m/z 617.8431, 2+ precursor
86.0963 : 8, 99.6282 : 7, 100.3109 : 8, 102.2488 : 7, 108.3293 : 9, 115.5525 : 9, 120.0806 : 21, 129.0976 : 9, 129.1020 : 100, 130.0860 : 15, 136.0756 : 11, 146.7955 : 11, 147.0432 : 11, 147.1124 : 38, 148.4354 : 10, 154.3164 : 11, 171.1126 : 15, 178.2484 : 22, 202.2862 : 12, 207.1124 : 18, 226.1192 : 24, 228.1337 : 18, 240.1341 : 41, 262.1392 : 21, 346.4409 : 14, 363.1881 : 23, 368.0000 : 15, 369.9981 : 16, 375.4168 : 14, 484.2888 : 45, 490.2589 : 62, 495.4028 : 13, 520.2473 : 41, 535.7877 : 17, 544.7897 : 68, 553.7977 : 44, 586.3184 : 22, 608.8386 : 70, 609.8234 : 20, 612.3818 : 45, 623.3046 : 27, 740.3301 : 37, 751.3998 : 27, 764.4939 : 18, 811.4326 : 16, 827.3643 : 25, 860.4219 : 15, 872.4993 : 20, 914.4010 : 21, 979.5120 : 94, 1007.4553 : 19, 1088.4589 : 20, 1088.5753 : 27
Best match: VRLN[Deamidated]KPYTDK
Est. probability: 0.98
Modified residues: deamidation on N4 | Elemental formula: C55H91N15O17 | Calculated mass: 1233.6717 Da | Precursor error: -0.1 ppm | Intensity explained: 53% | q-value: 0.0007 | Neutral mass: 1233.672 Da | Stretches of unproven order: V1-R2, L3-N4, P6-Y7
Fragment matches: 129.1020: y1-H2O | 979.5120: y8 | 608.8386: precursor-H2O++ | 544.7897: b9++ | 490.2589: y8++ | 484.2888: b4 | 612.3818: b5 | 147.1124: y1 | 751.3998: y6 | 1088.5753: b9 | 623.3046: y5 | 363.1881: y3 | 262.1392: y2 | 872.4993: b7 | 535.7877: b9-H2O++ | 130.0860: y1-NH3 | 136.0756: imm. Y | 86.0963: imm. L/I

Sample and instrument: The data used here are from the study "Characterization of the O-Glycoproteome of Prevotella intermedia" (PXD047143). Material from Prevotella intermedia ATCC 25611 = DSM 20706 was analysed. Conditions of this sample: strain: ATCC 25611. The peptides result from digestion with trypsin. Analysis was carried out on Orbitrap Fusion Lumos.